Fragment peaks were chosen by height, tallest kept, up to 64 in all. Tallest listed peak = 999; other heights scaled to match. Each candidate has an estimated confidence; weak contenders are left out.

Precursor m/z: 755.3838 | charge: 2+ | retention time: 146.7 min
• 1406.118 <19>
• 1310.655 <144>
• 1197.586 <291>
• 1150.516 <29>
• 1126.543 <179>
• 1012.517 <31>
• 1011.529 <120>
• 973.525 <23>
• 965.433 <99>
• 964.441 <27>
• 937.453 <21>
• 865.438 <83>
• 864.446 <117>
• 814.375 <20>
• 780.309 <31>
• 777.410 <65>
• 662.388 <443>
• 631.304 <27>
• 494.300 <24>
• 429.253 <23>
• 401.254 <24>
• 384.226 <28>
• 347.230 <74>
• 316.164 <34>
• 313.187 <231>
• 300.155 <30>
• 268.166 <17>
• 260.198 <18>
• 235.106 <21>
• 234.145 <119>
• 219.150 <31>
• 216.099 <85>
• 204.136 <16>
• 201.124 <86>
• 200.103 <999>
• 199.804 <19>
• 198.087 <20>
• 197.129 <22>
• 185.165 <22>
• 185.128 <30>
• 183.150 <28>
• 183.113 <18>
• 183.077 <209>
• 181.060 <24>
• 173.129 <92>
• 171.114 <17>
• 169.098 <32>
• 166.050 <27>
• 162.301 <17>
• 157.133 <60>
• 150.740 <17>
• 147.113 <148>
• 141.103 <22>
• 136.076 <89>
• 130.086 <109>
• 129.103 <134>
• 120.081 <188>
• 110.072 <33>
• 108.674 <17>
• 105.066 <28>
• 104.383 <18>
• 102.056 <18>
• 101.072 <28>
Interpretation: AQIADFSDPAFISK
P(correct): 99%
Modifications: none
Elemental formula: C69H104N16O22
Precursor error: +1.3 ppm
Bonds covered: 10 of 13
From protein: Heparin cofactor 2 (SERPIND1, P05546)
Residues: 248-261
Protein's organism: Homo sapiens
Fragment ions: 147.113 y1, 234.145 y2, 347.230 y3, 494.300 y4, 662.388 y6, 777.410 y7, 864.446 y8, 1126.543 y10, 1197.586 y11, 1310.655 y12, 200.103 b2, 313.187 b3, 384.226 b4, 129.103 y1-H2O, 130.086 y1-NH3, 183.077 b2-NH3, 141.103 int PA-CO, 157.133 int IA-CO, 169.098 int PA, 173.129 int IS-CO, 183.113 int IS-H2O, 185.128 int IA, 201.124 int IS, 235.106 int FS, 300.155 int IAD, 316.164 int PAF, 429.253 int PAFI, 101.072 imm. Q, 120.081 imm. F

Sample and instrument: The sample material stems from Homo sapiens. Experimental condition: method: Q Exactive, LC-MS/MS. Fragmentation | HCD.